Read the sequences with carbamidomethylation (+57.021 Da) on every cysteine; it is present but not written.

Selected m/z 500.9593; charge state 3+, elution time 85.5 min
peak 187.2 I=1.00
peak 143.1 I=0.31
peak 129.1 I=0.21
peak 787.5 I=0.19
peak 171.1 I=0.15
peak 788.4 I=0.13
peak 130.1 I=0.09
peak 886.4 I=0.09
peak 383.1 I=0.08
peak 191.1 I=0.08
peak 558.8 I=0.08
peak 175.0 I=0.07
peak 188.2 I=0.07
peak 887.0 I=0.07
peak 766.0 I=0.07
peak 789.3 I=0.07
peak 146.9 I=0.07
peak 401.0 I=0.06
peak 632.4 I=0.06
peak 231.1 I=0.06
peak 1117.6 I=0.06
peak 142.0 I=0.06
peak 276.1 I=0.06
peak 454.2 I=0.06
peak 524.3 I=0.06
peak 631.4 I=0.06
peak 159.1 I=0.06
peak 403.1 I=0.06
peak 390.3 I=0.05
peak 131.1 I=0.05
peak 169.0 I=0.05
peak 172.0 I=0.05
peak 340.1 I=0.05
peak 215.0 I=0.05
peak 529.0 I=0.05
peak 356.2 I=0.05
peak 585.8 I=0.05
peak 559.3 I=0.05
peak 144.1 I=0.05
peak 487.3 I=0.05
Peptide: TIGLETVGVKINEK (confidence 99%)
Molecular formula: C66H117N17O22
Cleavages seen: 8 of 13
Protein's organism: Mus musculus
Measured neutral mass: 1499.856 Da
Residues the ladder does not order: T1-I2, G3-L4, E5-T6, G8-V9, K10-I11
Marked peaks:
129.1: y(1)-H2O
146.9: y(1)
187.2: a(2)
215.0: b(2)
276.1: y(2)
390.3: y(3)
558.8: y(10)^2+
631.4: y(5)
787.5: y(7)
886.4: y(8)

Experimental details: In terms of species, the sample is from Mus musculus. Proteolytic enzyme: trypsin. Fragment m/z values are accurate only to about 0.5.